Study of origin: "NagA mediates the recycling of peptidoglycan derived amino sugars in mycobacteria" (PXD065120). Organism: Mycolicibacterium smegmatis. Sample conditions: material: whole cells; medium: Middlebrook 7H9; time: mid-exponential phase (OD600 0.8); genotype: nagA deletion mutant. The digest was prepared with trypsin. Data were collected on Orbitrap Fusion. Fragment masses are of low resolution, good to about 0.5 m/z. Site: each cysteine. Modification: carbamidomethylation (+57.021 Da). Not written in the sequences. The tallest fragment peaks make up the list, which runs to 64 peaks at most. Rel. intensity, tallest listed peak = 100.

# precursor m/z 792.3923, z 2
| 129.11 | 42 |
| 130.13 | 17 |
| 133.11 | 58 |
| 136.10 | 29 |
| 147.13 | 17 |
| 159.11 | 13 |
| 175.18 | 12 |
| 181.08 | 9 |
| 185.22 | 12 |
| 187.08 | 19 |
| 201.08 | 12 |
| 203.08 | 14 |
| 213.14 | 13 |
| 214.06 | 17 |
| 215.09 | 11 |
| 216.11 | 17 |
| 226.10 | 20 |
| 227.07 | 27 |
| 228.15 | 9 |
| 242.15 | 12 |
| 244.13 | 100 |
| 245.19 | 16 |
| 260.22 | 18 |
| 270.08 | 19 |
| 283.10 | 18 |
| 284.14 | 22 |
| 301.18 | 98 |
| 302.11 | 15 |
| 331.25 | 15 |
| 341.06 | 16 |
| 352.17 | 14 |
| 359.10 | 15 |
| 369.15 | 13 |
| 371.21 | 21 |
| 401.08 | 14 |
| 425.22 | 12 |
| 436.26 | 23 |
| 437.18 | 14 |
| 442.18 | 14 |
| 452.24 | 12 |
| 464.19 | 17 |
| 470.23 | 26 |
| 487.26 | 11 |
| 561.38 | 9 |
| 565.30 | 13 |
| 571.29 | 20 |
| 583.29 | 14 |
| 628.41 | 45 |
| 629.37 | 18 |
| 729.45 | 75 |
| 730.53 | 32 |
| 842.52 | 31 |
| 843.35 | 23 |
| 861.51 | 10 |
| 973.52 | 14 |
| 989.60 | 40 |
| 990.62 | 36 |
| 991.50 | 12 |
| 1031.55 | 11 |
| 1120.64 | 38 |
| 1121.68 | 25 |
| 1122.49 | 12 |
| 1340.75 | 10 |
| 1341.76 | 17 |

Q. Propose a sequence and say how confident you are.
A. DQGYMFITGPDVIK
Match probability: 99%

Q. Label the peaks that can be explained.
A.
- 147.13: y1
- 260.22: y2
- 571.29: y5
- 628.41: y6
- 729.45: y7
- 842.52: y8
- 989.60: y9
- 1120.64: y10
- 1340.75: y12
- 244.13: b2
- 301.18: b3
- 464.19: b4
- 129.11: y1-H2O
- 242.15: y2-H2O
- 226.10: b2-H2O
- 227.07: b2-NH3
- 283.10: b3-H2O
- 284.14: b3-NH3
- 216.11: a2
- 436.26: a4
- 136.10: immonium Y
- 629.37: y6 M+1
- 730.53: y7 M+1
- 1121.68: y10 M+1

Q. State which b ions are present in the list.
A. b2, b3 and b4.

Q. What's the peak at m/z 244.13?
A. mz=244.13; ion=b2; description=the first 2 residues (DQ), charge 1+

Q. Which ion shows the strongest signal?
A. At m/z 244.13 the ion is b2, which denotes the first 2 residues (DQ), charge 1+.

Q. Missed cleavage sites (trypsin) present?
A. No missed sites.